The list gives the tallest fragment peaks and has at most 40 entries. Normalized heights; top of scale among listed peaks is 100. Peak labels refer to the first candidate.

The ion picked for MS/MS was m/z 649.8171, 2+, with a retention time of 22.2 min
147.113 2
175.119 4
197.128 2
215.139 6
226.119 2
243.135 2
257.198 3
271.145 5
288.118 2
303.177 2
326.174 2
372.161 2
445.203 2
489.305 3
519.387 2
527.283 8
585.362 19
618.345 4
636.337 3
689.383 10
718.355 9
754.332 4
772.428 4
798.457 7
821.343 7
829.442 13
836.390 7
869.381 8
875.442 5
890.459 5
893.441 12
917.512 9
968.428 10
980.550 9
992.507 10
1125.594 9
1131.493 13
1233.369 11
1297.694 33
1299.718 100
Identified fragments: 147.11: y1 | 215.14: a2 | 243.14: b2 | 489.31: y5 | 618.35: y6 | 689.38: y7 | 829.44: y9-CH4SO | 893.44: y9 | 992.51: y10-CH4SO
Call: ELYGM[Oxidation]AESALAK 90%
Chemical formula: C56H91N13O20S
Monoisotopic mass: 1297.6224 Da
Mass error: -2.1 ppm
Matched intensity: 17%
Cleavages seen: 6 of 11
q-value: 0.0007
Species: Chlamydomonas reinhardtii
Observed mass: 1297.620 Da
Residues whose order the peaks leave open: E1-L2, G4-M5, S8-A11

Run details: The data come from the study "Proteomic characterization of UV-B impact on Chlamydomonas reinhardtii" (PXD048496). Sample from Chlamydomonas reinhardtii. Enzyme: trypsin. Analysis was carried out on Q Exactive HF.